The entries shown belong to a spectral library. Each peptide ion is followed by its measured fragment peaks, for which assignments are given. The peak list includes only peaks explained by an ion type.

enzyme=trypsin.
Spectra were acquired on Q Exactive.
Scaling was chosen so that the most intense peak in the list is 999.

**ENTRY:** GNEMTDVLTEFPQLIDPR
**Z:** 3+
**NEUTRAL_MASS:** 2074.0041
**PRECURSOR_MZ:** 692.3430
#M/Z, Height, assignment
155.05, 23, b2-NH3
172.07, 55, b2
175.12, 122, y1
187.14, 28, int LT-CO
197.13, 41, int LT-H2O
213.09, 16, int DP
215.14, 67, int LT
217.08, 16, int TD
226.12, 105, int PQ
231.10, 34, int TE
255.15, 31, y2-NH3
272.17, 999, y2
284.09, 38, b3-NH3
301.11, 82, b3
316.15, 25, int TDV
326.17, 25, int IDP
339.20, 59, int PQL
567.31, 125, int PQLID
613.37, 37, y5
741.43, 45, y6
747.30, 15, b7
838.48, 337, y7
985.55, 75, y8
1114.59, 37, y9
1215.63, 28, y10
P(correct): 0.99

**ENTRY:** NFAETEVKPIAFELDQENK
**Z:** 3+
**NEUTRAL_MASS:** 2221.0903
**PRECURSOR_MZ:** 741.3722
#M/Z, Height, assignment
183.15, 66, int PI-CO
191.12, 28, int FA-CO
201.09, 43, int AE
211.14, 32, int PI
213.09, 38, int ET-H2O
219.11, 34, int FA
228.17, 54, int VK
231.10, 118, int ET
234.12, 502, a2
244.09, 27, int DQ
245.09, 67, b2-NH3
261.16, 93, y2
262.12, 215, b2
282.18, 42, int PIA
284.12, 28, int AET-H2O
302.13, 38, int AET
315.15, 30, b3-H2O
316.13, 52, b3-NH3
330.17, 23, int TEV
333.16, 145, b3
342.13, 55, int ETE-H2O
348.16, 27, int FAE
360.14, 46, int ETE
372.19, 40, y3-H2O
390.20, 30, y3
410.28, 40, int KPIA
429.25, 29, int PIAF
431.18, 79, int AETE
500.25, 35, y4-H2O
501.23, 73, y4-NH3
518.26, 85, y4
558.29, 57, int PIAFE
633.28, 166, y5
671.38, 31, int PIAFEL
716.38, 45, y12 2+
746.37, 187, y6
786.40, 63, b14-H2O 2+
875.41, 143, y7
1022.48, 199, y8
1093.52, 260, y9
1206.60, 58, y10
1285.64, 27, y11-H2O
1286.63, 95, y11-NH3
1303.65, 999, y11
1431.74, 144, y12
1889.94, 32, y16
1960.99, 143, y17
P(correct): 0.99